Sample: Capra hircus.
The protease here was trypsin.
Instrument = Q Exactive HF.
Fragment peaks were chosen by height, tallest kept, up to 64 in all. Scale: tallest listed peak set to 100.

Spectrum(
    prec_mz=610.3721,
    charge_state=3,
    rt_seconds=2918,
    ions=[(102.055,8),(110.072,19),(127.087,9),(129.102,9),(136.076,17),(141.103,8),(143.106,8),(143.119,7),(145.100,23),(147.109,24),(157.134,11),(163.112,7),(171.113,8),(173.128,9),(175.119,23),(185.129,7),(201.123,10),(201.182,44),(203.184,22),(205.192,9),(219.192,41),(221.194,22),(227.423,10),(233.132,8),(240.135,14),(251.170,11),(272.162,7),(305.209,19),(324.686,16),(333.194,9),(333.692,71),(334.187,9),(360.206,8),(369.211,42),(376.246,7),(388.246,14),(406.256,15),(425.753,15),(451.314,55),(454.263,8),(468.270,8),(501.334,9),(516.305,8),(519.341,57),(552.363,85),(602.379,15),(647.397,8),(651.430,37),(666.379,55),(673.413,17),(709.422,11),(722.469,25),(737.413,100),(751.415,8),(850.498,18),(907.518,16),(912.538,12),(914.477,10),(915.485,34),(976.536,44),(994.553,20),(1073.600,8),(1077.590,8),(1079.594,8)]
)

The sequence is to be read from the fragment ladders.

The 3+ precursor at m/z 610.3721 corresponds to a neutral mass of 1828.094 Da.

y fragments, read from the C-terminus, starting with one water and one proton (19.018):
y1 451.314: +432.296 = K(+304.21)
y2 552.363: +101.049 = T
y3 651.430: +99.067 = V
y4 722.469: +71.039 = A
Between the last y ion and the whole peptide (MH+): 1106.63 = residues not identified by this step

b ions in order from the N-terminus, measured from a proton (1.007):
b1 406.256: +405.249 = T with the terminal +304.21
b2 519.341: +113.085 = L/I
b3 666.379: +147.038 = M(+15.99)
b4 737.413: +71.034 = A
b5 850.498: +113.085 = L/I
b6 907.518: +57.020 = G
b7 994.553: +87.035 = S

b 994.553 plus y 722.469 differs from the neutral mass plus two protons by 113.09 = L/I

Peptide matched to the spectrum: [iTRAQ8plex]-TLM[Oxidation]ALGSLAVTK[iTRAQ8plex], computed mass 1828.095 Da. The mass differences alone cannot distinguish L from I.

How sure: 0.99
Peak identities: b4 (737.413), y2 (552.363), b2 (519.341), y1 (451.314), b3 (666.379), b7-18 (976.536), y3 (651.430), y4 (722.469), b7 (994.553), whole tag (305.209), b5 (850.498), b4-64 (673.413), b6 (907.518), b3-64 (602.379), b1 (406.256), int(AL-28) (157.134), a4 (709.422), int(SL) (201.123), int(SL-28) (173.128), b2-18 (501.334), int(LG) (171.113), int(AL) (185.129)